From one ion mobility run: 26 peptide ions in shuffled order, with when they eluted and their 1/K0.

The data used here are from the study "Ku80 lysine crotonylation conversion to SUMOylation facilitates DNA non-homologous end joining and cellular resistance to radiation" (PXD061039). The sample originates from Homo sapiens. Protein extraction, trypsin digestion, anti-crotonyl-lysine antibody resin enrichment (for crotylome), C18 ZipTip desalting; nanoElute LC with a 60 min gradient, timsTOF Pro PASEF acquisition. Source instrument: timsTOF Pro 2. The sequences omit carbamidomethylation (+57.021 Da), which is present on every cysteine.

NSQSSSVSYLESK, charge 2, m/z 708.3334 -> 1/K0 0.977, RT 12.3 min
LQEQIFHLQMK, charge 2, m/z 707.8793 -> 1/K0 1.042, RT 36.8 min
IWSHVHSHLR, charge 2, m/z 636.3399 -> 1/K0 0.964, RT 4.2 min
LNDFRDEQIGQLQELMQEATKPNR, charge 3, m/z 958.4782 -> 1/K0 1.157, RT 63.3 min
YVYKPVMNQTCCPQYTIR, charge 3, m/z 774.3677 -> 1/K0 0.922, RT 30.5 min
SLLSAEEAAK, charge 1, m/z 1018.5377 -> 1/K0 1.127, RT 15.9 min
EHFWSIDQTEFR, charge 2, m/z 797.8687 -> 1/K0 1.042, RT 42.9 min
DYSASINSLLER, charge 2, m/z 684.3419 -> 1/K0 0.978, RT 53.1 min
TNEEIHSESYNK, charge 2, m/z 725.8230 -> 1/K0 0.964, RT 4.2 min
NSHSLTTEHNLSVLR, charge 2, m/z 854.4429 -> 1/K0 1.131, RT 14.1 min
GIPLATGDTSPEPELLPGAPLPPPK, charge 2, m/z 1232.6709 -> 1/K0 1.314, RT 68.5 min
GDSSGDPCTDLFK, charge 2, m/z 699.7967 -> 1/K0 0.958, RT 27.5 min
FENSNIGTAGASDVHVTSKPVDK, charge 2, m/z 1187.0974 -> 1/K0 1.258, RT 17.3 min
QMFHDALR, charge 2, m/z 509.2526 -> 1/K0 0.857, RT 11.3 min
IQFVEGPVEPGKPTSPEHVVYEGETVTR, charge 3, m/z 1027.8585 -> 1/K0 1.070, RT 42.0 min
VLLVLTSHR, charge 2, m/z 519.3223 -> 1/K0 0.891, RT 22.6 min
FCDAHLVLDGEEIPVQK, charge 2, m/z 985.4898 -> 1/K0 1.166, RT 45.4 min
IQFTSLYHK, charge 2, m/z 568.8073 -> 1/K0 0.901, RT 24.1 min
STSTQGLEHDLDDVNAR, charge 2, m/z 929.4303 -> 1/K0 1.152, RT 23.7 min
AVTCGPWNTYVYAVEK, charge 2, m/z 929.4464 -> 1/K0 1.138, RT 54.0 min
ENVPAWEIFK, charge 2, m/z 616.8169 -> 1/K0 0.927, RT 54.1 min
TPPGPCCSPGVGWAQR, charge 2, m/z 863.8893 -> 1/K0 1.070, RT 25.4 min
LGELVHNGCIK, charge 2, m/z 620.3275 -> 1/K0 0.960, RT 13.0 min
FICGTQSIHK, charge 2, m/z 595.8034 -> 1/K0 0.939, RT 8.1 min
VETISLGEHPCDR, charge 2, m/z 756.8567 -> 1/K0 1.033, RT 15.8 min
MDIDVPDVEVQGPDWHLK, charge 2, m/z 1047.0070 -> 1/K0 1.185, RT 62.6 min